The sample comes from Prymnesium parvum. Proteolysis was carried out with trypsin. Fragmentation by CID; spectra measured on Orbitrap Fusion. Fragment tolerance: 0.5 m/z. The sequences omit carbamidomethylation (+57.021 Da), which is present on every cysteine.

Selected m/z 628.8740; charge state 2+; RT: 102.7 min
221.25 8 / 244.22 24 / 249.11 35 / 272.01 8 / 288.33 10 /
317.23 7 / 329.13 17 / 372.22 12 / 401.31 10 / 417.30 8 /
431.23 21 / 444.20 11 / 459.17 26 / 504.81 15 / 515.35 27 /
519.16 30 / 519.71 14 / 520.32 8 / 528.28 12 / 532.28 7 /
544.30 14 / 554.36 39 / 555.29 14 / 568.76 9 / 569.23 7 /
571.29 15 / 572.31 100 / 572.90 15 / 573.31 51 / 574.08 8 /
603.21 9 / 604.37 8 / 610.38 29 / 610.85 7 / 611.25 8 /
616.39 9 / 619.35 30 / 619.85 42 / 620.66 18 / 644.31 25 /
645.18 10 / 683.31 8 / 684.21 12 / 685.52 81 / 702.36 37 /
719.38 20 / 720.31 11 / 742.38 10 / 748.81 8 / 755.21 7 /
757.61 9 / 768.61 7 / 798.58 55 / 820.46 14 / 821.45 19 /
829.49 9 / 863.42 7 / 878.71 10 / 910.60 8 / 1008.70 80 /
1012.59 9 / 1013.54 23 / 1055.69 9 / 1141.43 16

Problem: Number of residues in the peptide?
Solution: Residues: 11.

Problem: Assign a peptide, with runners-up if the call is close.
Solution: [Gln->pyro-Glu]-QHPILGLNLLR
Confidence in the match: very strong, 99%
Could also be: n/a

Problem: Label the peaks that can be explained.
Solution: a2 221.25, b2 249.11, y2 288.33, b3-NH3 329.13, y3 401.31, a4 431.23, b4 459.17, y9^2 504.81, y4 515.35, a5 544.30, b5-H2O 554.36, b5 572.31, parent-H2O^2 619.85, y6 685.52, b7 742.38, y7 798.58, y9 1008.70

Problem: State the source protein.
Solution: PCI domain-containing protein (AB1Y20_017529, A0AB34JLI8), residues 107 to 117.

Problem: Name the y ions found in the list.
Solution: y2, y3, y4, y6, y7 and y9.